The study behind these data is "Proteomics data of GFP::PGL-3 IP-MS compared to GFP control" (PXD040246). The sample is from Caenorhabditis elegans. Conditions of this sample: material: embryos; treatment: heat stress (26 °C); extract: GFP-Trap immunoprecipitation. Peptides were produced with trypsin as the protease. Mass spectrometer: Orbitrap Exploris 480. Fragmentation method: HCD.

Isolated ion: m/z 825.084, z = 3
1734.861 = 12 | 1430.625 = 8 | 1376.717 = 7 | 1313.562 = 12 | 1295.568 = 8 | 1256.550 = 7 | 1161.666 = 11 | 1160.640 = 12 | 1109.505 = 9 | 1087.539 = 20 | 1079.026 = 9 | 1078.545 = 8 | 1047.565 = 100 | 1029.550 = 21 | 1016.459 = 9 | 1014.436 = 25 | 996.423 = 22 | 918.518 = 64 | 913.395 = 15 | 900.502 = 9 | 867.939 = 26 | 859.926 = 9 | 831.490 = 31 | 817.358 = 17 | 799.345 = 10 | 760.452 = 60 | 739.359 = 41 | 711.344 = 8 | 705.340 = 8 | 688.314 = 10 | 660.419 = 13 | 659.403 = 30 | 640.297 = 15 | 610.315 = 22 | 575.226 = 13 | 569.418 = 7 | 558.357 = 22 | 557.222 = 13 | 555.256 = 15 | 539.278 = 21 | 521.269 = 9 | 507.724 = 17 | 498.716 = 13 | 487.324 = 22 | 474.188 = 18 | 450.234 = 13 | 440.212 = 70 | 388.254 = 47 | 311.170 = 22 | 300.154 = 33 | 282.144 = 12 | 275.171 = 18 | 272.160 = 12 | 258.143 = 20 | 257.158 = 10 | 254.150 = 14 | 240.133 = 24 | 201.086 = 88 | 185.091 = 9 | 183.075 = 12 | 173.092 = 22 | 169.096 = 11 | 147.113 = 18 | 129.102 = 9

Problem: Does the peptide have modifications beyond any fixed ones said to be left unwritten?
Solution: No, there is none to report.

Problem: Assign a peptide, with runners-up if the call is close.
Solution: EAVPAAAEPSSSDTIESATTAVLQK [confident]

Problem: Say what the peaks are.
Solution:
ion	m/z
y1	147.113
y2	275.171
y3	388.254
y4	487.324
y5	558.357
y6	659.403
y7	760.452
y8	831.490
y9	918.518
y10	1047.565
y11	1160.640
y13	1376.717
y17	1734.861
y17^2	867.939
y22^2	1087.539
b2	201.086
b3	300.154
b6	539.278
b7	610.315
b8	739.359
b14	1313.562
y1-H2O	129.102
y2-H2O	257.158
y2-NH3	258.143
y9-H2O	900.502
y10-H2O	1029.550
y22-H2O^2	1078.545
y22-NH3^2	1079.026
b2-H2O	183.075
b3-H2O	282.144
b5-H2O	450.234
b6-H2O	521.269
b14-H2O	1295.568
a2	173.092
a3	272.160
PA internal	169.096
PS internal	185.091
PAA internal	240.133
PAAA internal	311.170
PAAAE internal	440.212
PSSSDT internal	575.226

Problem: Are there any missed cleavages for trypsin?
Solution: None.